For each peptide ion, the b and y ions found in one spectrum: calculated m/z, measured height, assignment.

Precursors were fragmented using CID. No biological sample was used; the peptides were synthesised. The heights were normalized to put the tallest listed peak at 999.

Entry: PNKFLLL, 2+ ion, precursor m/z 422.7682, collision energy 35
132.10 184 y1
212.10 131 b2
245.19 315 y2
340.20 158 b3
357.22 999 b6^2
358.27 289 y3
374.24 26 y6^2
487.27 131 b4
505.34 26 y4
600.35 394 b5
633.43 263 y5
713.43 683 b6
747.48 315 y6

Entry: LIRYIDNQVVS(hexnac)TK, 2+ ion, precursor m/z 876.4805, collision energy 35
248.16 10 y2
383.28 80 b3
508.78 70 b8^2
538.27 130 y3
546.34 20 b4
558.31 60 b9^2
607.85 50 b10^2
637.34 60 y4
659.42 110 b5
736.41 20 y5
752.90 60 b11^2
763.40 20 y11^2
774.45 20 b6
819.94 20 y12^2
888.49 60 b7
978.51 999 y7
1016.55 110 b8
1093.54 40 y8
1115.62 370 b9
1214.69 849 b10
1369.68 30 y10
1504.80 20 b11
1605.85 20 b12

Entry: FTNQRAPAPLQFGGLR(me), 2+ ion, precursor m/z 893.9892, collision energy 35
359.24 10 y3
416.26 40 y4
451.27 10 y8^2
486.78 40 y9^2
491.22 40 b4
492.26 20 b9^2
535.31 20 y10^2
548.80 10 b10^2
563.33 60 y5
612.83 30 b11^2
647.33 380 b5
648.88 140 y12^2
686.36 40 b12^2
691.39 100 y6
712.91 160 y13^2
714.87 40 b13^2
718.36 210 b6
743.38 60 b14^2
769.93 30 y14^2
799.93 50 b15^2
804.47 30 y7
815.42 40 b7
820.46 60 y15^2
886.45 849 b8
901.53 200 y8
972.56 50 y9
983.51 20 b9
1069.62 999 y10
1096.59 120 b10
1140.65 639 y11
1224.65 160 b11
1371.72 70 b12
1428.74 40 b13
1485.76 40 b14
1598.84 160 b15